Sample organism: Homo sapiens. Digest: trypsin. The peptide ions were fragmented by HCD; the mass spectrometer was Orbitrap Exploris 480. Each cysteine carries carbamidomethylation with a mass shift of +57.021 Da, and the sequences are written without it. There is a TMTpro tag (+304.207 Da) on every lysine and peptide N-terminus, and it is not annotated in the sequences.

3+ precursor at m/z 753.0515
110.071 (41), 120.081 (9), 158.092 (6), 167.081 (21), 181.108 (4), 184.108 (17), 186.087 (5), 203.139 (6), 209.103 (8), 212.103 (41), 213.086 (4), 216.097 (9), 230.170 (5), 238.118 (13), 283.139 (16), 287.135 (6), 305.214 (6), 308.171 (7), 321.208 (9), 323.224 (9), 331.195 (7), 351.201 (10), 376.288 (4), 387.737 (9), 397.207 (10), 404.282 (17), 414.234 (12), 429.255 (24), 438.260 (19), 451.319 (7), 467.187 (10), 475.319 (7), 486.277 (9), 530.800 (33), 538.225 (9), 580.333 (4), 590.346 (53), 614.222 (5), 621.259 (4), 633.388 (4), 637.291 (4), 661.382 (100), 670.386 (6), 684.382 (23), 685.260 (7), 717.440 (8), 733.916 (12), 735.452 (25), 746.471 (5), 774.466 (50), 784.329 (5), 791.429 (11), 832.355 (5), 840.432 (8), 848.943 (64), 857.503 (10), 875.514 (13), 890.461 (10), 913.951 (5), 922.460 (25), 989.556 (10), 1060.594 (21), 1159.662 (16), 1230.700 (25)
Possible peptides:
* VADALTNAVAHVDDM[+15.9949]PNAL (prob. 0.99)
Molecular formula: C90[13C]7H158N24[15N]2O33S | Monoisotopic mass: 2256.1381 Da | Error: -2.4 ppm | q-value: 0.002 | Taxon: Homo sapiens | Peptide ends: one end was not made by the enzyme
Identified fragments: b4 (661.38), b14++ (848.94), b3 (590.35), b5 (774.47), int PN (212.10), immonium H (110.07), b15++ (922.46), b10 (1230.70), b11++ (684.38), b8 (1060.59), b1 (404.28), int PN-CO (184.11), b9 (1159.66), int PNA (283.14), b6 (875.51), y4 (414.23), b12++ (733.92), b13++ (791.43), b7 (989.56), b6-H2O (857.50), int HVDD (467.19), y4-NH3 (397.21), int TN (216.10), int AH (209.10), b14-NH3++ (840.43), b2 (475.32), int VAH (308.17), tag ion (305.21), y2 (203.14), int NA-CO (158.09), int TNA (287.14), int NA (186.09), b15-NH3++ (913.95), a5 (746.47), a1 (376.29), a4 (633.39), int AH-CO (181.11)